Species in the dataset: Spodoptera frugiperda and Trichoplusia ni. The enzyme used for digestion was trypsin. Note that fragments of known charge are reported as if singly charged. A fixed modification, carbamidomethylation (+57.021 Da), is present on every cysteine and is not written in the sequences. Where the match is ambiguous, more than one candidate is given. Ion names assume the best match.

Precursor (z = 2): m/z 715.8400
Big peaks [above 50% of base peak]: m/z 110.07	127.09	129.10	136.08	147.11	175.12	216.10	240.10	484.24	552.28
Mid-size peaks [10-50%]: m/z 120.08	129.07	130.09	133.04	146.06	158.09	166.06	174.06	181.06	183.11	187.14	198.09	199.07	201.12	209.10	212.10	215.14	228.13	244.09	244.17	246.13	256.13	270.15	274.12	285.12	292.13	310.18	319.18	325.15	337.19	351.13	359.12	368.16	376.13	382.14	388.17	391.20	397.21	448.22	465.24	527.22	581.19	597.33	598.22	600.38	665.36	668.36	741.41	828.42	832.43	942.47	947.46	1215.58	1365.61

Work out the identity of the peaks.
129.10 y1-H2O | 130.09 y1-NH3 | 133.04 imm C(cam) | 136.08 imm Y | 147.11 y1 | 198.09 b2-H2O | 199.07 b2-NH3 | 216.10 b2 | 319.18 y2-H2O | 337.19 y2 | 376.13 b3 | 388.17 internal CLN | 391.20 internal LNY | 448.22 y3-NH3 | 552.28 y4 | 665.36 y5 | 828.42 y6 | 942.47 y7 | 1215.58 y9

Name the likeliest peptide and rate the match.
1. SQCLNYLSQW(+3.99)K: 0.90

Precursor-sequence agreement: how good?
The calculated m/z is 715.8403, so the error is -0.4 ppm.

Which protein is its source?
Uncharacterized protein C7orf50 homolog (LOC118272769, A0A9R0EMP3, Spodoptera frugiperda), residues 118 to 128; it is shared, with other genes numbering 1.